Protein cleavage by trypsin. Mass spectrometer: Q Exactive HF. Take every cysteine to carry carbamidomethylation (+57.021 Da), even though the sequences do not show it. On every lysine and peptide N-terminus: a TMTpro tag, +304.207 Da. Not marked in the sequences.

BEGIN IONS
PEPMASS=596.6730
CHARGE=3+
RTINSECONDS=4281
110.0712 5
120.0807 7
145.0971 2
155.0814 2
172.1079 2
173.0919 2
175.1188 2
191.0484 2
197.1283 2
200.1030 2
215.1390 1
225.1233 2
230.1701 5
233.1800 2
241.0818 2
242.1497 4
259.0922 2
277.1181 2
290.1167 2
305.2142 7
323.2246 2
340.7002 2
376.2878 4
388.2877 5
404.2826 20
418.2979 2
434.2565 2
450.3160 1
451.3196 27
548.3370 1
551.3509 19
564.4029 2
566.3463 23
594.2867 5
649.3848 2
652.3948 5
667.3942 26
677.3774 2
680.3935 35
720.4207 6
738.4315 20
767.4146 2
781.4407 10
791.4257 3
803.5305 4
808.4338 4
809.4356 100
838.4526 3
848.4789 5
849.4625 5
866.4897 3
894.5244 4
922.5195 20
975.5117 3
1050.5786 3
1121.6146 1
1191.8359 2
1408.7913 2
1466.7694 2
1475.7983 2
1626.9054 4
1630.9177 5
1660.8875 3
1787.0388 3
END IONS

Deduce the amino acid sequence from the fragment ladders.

Precursor (3+) at m/z 596.6730: neutral mass 1786.997 Da.

From the C-terminus, the y series, with water plus one proton (19.018) as its origin:
y1 451.3196: +432.3018 = K(+304.21)
y2 566.3463: +115.0267 = D
y3 667.3942: +101.0479 = T
y4 738.4315: +71.0373 = A
y5 866.4897: +128.0582 = Q
From the final y ion to the full peptide (MH+): 921.51 = a gap of unknown composition

Stepping through the b ions from the N-terminus, beginning from a proton (1.007):
b1 404.2826: +403.2753 = V with the terminal +304.21
b2 551.3509: +147.0683 = F
b3 680.3935: +129.0426 = E
b4 809.4356: +129.0421 = E
b5 922.5195: +113.0839 = L/I
b6 1050.5786: +128.0591 = Q
b7 1121.6146: +71.0360 = A
Subtract the last b ion from the whole peptide (MH+, less water): 648.38 = a gap of unknown composition

The matched sequence, VFEELQATDK, has a theoretical mass of 1786.996 Da. The steps do not tell L from I, so the letters chosen there are not shown by the ladders.

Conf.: confident, 99%
Identified fragments:
| m/z | ion |
|---|---|
| 451.3196 | y1 |
| 566.3463 | y2 |
| 667.3942 | y3 |
| 738.4315 | y4 |
| 866.4897 | y5 |
| 404.2826 | b1 |
| 551.3509 | b2 |
| 680.3935 | b3 |
| 809.4356 | b4 |
| 922.5195 | b5 |
| 1050.5786 | b6 |
| 1121.6146 | b7 |
| 548.3370 | y2-H2O |
| 649.3848 | y3-H2O |
| 720.4207 | y4-H2O |
| 848.4789 | y5-H2O |
| 849.4625 | y5-NH3 |
| 791.4257 | b4-H2O |
| 376.2878 | a1 |
| 652.3948 | a3 |
| 781.4407 | a4 |
| 894.5244 | a5 |
| 145.0971 | int AT-CO |
| 155.0814 | int AT-H2O |
| 172.1079 | int QA-CO |
| 173.0919 | int AT |
| 200.1030 | int QA |
| 241.0818 | int EE-H2O |
| 242.1497 | int LQ |
| 259.0922 | int EE |
| 277.1181 | int FE |
| 120.0807 | immonium F |
| 305.2142 | intact tag |